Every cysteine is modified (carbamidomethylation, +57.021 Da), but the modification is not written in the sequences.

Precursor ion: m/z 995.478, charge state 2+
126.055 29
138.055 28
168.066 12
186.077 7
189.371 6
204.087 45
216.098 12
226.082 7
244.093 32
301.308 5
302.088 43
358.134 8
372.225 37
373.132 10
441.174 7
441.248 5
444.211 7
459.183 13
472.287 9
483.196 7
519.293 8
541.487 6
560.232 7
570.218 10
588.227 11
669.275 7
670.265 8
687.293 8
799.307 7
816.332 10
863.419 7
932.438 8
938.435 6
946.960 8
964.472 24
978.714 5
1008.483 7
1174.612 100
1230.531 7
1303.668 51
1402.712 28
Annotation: 1174.612 [y10], 1303.668 [y11], 372.225 [y3], 244.093 [b2], 1402.712 [y12], 964.472 [y8], 459.183 [b4], 216.098 [a2], 588.227 [b5], 570.218 [b5-H2O], 816.332 [b7], 670.265 [b6-NH3], 519.293 [y4], 687.293 [b6], 358.134 [b3], 560.232 [a5], 1008.483 [b9-H2O], 441.174 [b4-H2O], 799.307 [b7-NH3], 863.419 [y7], 226.082 [b2-H2O], 444.211 [int NTEV], 669.275 [b6-H2O], 938.435 [y16(2+)]
Proposed peptide: NENTEVEPITSEQFPQK (99%)
Mods: none; Share of listed intensity explained: 64%; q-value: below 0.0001; Taxon: Liquorilactobacillus hordei; Observed mass: 1988.941 Da; Order taken from the database: P8-I9, S11-Q13, P15-K17

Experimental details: Experimental condition: organism: Liquorilactobacillus hordei; strain: TMW 1.1822; material: whole culture cells; treatment: none (single culture); time: 10 hour; medium: water kefir medium. The protein sample was treated with trypsin for digestion. Fragmentation was carried out by HCD, with Q Exactive HF as the instrument.